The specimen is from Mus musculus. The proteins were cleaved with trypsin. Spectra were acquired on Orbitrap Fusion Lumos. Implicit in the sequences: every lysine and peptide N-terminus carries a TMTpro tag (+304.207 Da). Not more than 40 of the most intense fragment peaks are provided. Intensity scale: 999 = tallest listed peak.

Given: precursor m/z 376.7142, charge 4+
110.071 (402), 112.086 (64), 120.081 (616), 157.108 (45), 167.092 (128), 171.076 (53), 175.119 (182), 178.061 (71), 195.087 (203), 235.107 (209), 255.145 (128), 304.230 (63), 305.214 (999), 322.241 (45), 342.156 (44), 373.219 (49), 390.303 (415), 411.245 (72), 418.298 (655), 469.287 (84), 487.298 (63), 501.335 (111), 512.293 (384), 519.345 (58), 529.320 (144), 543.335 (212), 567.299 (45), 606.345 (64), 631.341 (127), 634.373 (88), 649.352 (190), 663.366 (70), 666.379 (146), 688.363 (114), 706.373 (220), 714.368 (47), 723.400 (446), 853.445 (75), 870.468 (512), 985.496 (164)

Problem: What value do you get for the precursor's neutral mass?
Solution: 1502.828 Da, i.e. (m/z − 1.00728) × 4.

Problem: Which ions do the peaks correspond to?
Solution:
y1 +R: 175.119
y4 +TRP: 529.320
y5 +H: 666.379
y6 +G: 723.400
y7 +F: 870.468
y8 +D: 985.496
b1 +L: 418.298
b2 +T: 519.345
b3 +D: 634.373
y1-H2O: 157.108
y2-NH3: 255.145
y3-NH3: 411.245
y4-NH3: 512.293
y5-NH3: 649.352
y6-NH3: 706.373
y7-NH3: 853.445
b2-H2O: 501.335
a1: 390.303
GH-CO internal: 167.092
GH internal: 195.087
FGH internal: 342.156
immonium H: 110.071
immonium R-NH3: 112.086
immonium F: 120.081
tag ion: 305.214

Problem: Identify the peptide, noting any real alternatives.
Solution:
#1 LTDFGHTRPR | 0.99

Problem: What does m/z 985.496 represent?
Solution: Peak at m/z 985.496, assigned y8: the last 8 residues (DFGHTRPR), charge 1+.